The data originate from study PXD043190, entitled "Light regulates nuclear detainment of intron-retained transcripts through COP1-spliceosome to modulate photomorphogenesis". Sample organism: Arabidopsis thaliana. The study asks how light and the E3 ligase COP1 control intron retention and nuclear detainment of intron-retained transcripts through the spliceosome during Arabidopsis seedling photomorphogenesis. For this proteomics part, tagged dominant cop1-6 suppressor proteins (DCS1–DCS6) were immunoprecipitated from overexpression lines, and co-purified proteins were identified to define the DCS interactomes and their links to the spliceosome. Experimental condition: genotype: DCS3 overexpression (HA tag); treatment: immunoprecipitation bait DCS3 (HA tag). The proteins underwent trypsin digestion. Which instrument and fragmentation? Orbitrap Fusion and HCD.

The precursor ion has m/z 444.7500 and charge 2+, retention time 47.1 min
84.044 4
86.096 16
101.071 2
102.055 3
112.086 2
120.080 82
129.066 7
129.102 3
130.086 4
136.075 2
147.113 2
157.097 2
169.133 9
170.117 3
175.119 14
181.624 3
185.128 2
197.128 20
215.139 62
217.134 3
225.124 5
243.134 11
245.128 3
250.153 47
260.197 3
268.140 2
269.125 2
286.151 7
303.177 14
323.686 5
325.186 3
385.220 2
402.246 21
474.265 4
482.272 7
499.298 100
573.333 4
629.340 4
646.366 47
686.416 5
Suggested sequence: EIFPVQR
Estimated probability: 0.95
Other contenders: none found
Chemical formula: C41H65N11O11 | Calculated monoisotopic mass: 887.4865 Da | Precursor neutral mass: 887.485 Da | Order not fixed by the main ion series: E1-I2
Peak assignments: imm. E-H2O at 84.044, imm. L/I at 86.096, imm. Q at 101.071, a1 at 102.055, imm. R-NH3 at 112.086, imm. F at 120.080, int. PV-CO at 169.133, y1 at 175.119, int. PV at 197.128, a2 at 215.139, int. FP-CO at 217.134, b2-H2O at 225.124, b2 at 243.134, int. FP at 245.128, y4++ at 250.153, y2-NH3 at 286.151, y2 at 303.177, y5++ at 323.686, int. PVQ at 325.186, y3-NH3 at 385.220, y3 at 402.246, y4-NH3 at 482.272, y4 at 499.298, y5-NH3 at 629.340, y5 at 646.366